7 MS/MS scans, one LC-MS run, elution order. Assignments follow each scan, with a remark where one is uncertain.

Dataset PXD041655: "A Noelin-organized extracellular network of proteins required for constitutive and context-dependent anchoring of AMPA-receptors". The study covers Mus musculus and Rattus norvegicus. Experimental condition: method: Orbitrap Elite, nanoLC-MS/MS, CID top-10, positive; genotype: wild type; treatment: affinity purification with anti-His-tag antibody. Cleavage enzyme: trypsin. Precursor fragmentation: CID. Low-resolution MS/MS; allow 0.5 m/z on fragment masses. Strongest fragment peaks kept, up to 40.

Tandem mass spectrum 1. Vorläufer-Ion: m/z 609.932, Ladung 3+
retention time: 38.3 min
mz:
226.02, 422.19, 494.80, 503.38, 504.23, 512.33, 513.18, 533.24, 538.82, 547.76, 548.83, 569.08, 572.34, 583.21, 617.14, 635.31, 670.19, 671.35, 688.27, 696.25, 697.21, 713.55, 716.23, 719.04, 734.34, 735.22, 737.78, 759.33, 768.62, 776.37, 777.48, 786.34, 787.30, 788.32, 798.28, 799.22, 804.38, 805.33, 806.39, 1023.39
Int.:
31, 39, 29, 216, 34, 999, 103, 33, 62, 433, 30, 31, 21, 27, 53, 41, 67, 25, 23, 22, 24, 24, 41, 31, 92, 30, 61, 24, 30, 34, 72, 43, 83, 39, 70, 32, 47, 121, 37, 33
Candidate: no peptide assigned

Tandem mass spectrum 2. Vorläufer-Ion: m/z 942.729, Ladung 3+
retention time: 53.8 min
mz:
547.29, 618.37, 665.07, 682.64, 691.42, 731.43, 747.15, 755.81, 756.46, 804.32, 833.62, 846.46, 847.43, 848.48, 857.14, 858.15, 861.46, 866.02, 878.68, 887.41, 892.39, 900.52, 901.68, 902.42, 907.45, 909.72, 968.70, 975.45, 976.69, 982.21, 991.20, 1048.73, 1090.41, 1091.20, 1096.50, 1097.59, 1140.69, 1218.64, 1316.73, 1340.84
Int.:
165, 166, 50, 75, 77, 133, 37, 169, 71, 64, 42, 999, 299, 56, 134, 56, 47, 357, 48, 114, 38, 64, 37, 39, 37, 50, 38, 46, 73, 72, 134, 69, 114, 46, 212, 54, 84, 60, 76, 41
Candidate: NHEM(ox)FEGNDKYEGYC(triox)VDLASEIAK
Conf.: high
Modified residues: oxidation on M4 and trioxidation on C15
Ion assignments: 547.29 -> y5; 618.37 -> y6; 691.42 -> b11++; 731.43 -> y7; 755.81 -> b12++; 804.32 -> b6; 846.46 -> y8; 847.43 -> y8 isotope; 857.14 -> b14-H2O++; 861.46 -> b7; 866.02 -> b14++; 975.45 -> b8; 991.20 -> b16++; 1090.41 -> b9; 1096.50 -> y10; 1097.59 -> y10 isotope; 1140.69 -> b19++; 1218.64 -> b10; 1316.73 -> y12

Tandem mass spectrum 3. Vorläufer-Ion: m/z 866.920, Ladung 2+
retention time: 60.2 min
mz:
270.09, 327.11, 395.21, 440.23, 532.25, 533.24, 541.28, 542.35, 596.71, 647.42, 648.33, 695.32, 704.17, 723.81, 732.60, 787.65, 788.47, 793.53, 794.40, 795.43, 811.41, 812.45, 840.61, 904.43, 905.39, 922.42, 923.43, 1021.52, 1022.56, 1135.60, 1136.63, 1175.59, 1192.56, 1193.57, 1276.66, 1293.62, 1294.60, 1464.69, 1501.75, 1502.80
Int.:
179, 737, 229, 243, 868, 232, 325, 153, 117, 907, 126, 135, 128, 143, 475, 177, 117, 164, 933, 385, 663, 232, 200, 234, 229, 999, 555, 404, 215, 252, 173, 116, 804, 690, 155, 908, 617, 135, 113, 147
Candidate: (fo)-IQGLTGNVQFDHYGR
Conf.: high
Modified residues: formylation on the N-terminus
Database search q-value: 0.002
Ion assignments: 270.09 -> b2; 327.11 -> b3; 395.21 -> y3; 440.23 -> b4; 532.25 -> y4; 533.24 -> y4 isotope; 541.28 -> b5; 542.35 -> b5 isotope; 596.71 -> y10++; 647.42 -> y5 or y11++; 695.32 -> b7-NH3; 704.17 -> y12++; 732.60 -> y13++; 793.53 -> b8-H2O; 794.40 -> y6; 795.43 -> y6 isotope; 811.41 -> b8; 812.45 -> b8 isotope; 904.43 -> y7-H2O; 922.42 -> y7; 923.43 -> y7 isotope; 1021.52 -> y8; 1022.56 -> y8 isotope; 1135.60 -> y9; 1136.63 -> y9 isotope; 1175.59 -> y10-NH3; 1192.56 -> y10; 1193.57 -> y10 isotope; 1276.66 -> y11-NH3; 1293.62 -> y11; 1294.60 -> y11 isotope; 1501.75 -> b13

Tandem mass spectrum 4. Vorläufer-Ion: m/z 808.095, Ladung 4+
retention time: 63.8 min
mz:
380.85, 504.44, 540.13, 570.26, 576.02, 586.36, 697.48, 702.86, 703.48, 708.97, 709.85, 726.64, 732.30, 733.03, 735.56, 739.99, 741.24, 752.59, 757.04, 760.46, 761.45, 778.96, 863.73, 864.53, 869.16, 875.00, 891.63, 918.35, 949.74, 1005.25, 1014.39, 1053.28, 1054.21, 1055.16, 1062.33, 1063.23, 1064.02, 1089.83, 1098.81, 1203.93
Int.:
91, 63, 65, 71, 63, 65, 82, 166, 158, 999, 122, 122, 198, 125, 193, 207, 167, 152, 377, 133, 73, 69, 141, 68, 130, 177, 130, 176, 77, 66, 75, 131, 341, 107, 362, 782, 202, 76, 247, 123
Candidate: FGSWMTDPLAPEGDN(deam)RVWYMDGYHNNR
Conf.: low
Not ruled out: FGSWMTDPLAPEGDNRVWYMDGYHNN(deam)R (very low); FGSWMTDPLAPEGDNRVWYMDGYHN(deam)NR (very low); FGSWMTDPLAPEGDNR(cit)VWYMDGYHNNR (very low)
Localization is not certain.
Ion assignments (first sequence): 380.85 -> y6++; 540.13 -> y4; 576.02 -> y13+++; 708.97 -> y17+++; 732.30 -> y18+++; 752.59 -> b14++; 760.46 -> y6; 761.45 -> y6 isotope; 863.73 -> y13++; 918.35 -> y23+++; 949.74 -> y15++; 1014.39 -> y16++; 1062.33 -> y17++

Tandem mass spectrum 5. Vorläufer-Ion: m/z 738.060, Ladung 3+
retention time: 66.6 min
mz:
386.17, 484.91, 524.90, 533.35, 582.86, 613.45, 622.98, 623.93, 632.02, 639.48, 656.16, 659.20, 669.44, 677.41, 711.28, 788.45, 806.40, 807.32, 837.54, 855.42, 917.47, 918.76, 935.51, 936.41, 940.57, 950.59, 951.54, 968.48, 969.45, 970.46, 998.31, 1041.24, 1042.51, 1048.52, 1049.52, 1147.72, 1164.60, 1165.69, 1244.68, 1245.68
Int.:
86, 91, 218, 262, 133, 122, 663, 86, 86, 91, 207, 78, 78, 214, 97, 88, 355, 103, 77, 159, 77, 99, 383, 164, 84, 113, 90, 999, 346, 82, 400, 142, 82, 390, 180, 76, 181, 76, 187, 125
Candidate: MDELRPLIPVLEEYKAD(-h2o)AK
Conf.: moderate
Ion assignments: 386.17 -> y4; 484.91 -> b8++; 524.90 -> y9++; 533.35 -> b9++; 582.86 -> b10++; 622.98 -> y11++; 639.48 -> b11++; 656.16 -> y17+++; 659.20 -> y6-H2O; 677.41 -> y6; 788.45 -> y7-H2O; 806.40 -> y7; 807.32 -> y7 isotope; 837.54 -> b7-H2O; 855.42 -> b7; 917.47 -> y8-H2O; 935.51 -> y8; 936.41 -> y8 isotope; 940.57 -> a8 or b16-H2O++; 950.59 -> b8-H2O; 968.48 -> b8; 969.45 -> b8 isotope; 998.31 -> b17++; 1041.24 -> y18++; 1048.52 -> y9; 1049.52 -> y9 isotope; 1147.72 -> y10; 1164.60 -> b10; 1165.69 -> b10 isotope; 1244.68 -> y11; 1245.68 -> y11 isotope

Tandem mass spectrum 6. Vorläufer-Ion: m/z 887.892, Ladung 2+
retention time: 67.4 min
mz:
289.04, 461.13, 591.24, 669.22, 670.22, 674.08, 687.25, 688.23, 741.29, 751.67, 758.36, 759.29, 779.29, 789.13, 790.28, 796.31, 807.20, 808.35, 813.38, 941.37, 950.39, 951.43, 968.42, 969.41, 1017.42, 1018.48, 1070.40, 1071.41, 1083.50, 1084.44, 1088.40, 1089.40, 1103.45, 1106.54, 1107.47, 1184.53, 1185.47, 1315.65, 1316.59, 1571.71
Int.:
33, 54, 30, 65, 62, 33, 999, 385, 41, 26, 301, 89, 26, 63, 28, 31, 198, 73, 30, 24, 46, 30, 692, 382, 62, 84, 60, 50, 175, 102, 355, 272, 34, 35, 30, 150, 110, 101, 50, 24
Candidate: FGS(-h2o)WMTDPLAPEGDNR
Conf.: high
Modified residues: dehydration on S3
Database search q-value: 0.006
Ion assignments: 289.04 -> y2; 461.13 -> y4; 591.24 -> b5; 669.22 -> y6-H2O; 674.08 -> b6-H2O; 687.25 -> y6; 688.23 -> y6 isotope; 741.29 -> y7-NH3; 758.36 -> y7; 759.29 -> y7 isotope; 779.29 -> a7; 789.13 -> b7-H2O; 807.20 -> b7; 808.35 -> b7 isotope; 950.39 -> y9-H2O; 968.42 -> y9; 969.41 -> y9 isotope; 1017.42 -> b9; 1070.40 -> b10-H2O; 1071.41 -> b10-H2O isotope; 1083.50 -> y10; 1084.44 -> y10 isotope; 1088.40 -> b10; 1089.40 -> b10 isotope; 1184.53 -> y11; 1315.65 -> y12; 1316.59 -> y12 isotope

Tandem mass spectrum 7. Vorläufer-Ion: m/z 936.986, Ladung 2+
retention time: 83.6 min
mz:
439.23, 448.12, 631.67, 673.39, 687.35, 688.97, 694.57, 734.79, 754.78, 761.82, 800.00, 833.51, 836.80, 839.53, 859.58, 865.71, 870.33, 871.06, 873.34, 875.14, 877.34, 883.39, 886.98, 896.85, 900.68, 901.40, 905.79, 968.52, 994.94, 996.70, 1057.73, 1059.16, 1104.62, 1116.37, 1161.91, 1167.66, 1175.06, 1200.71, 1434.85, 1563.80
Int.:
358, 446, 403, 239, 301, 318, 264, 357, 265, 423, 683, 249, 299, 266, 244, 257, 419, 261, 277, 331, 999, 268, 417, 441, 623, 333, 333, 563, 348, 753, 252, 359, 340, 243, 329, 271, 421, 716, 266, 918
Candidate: (fo)-MDELRPLIPVLEEYK
Conf.: very low
Ion assignments: 439.23 -> y3; 673.39 -> b5; 800.00 -> y13++; 877.34 -> y7; 883.39 -> b7; 1200.71 -> y10; 1434.85 -> b12; 1563.80 -> b13